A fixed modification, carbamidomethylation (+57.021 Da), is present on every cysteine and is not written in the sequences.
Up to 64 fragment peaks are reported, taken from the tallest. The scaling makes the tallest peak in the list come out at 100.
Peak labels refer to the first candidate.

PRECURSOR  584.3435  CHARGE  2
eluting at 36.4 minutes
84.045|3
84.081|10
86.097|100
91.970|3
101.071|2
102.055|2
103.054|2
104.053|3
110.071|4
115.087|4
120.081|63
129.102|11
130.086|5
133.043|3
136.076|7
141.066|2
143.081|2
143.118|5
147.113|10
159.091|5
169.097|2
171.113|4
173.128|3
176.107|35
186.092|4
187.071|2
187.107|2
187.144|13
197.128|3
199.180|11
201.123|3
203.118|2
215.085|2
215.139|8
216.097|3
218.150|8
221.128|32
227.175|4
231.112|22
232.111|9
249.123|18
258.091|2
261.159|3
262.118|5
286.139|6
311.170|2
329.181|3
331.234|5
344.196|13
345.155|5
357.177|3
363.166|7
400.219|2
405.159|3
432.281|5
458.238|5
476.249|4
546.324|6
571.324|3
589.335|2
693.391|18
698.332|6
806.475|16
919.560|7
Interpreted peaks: 147.113 y1 +K; 218.150 y2 +A; 331.234 y3 +L; 432.281 y4 +T; 546.324 y5 +N; 693.391 y6 +F; 806.475 y7 +I; 919.560 y8 +I; 249.123 b2 +FT; 129.102 y1-H2O; 130.086 y1-NH3; 201.123 y2-NH3; 231.112 b2-H2O; 344.196 b3-H2O; 221.128 a2; 187.144 internal-TI-CO; 197.128 internal-TI-H2O; 199.180 internal-II-CO; 215.139 internal-TI; 216.097 internal-NT; 227.175 internal-II; 261.159 internal-IF; 262.118 internal-FN; 311.170 internal-NTL-H2O; 329.181 internal-NTL; 345.155 internal-FNT-H2O; 363.166 internal-FNT; 400.219 internal-NTLA; 476.249 internal-IFNT; 84.081 imm K-NH3; 86.097 imm L/I; 120.081 imm F
Peptide: FTIIFNTLAK - 0.99
Molecular formula: C57H90N12O14
Calculated monoisotopic mass: 1166.6699 Da
Bond coverage: 8 of 9
Precursor neutral mass: 1166.672 Da

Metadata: Enzymatic digestion was performed using trypsin. Instrument: Q Exactive; fragmentation: HCD.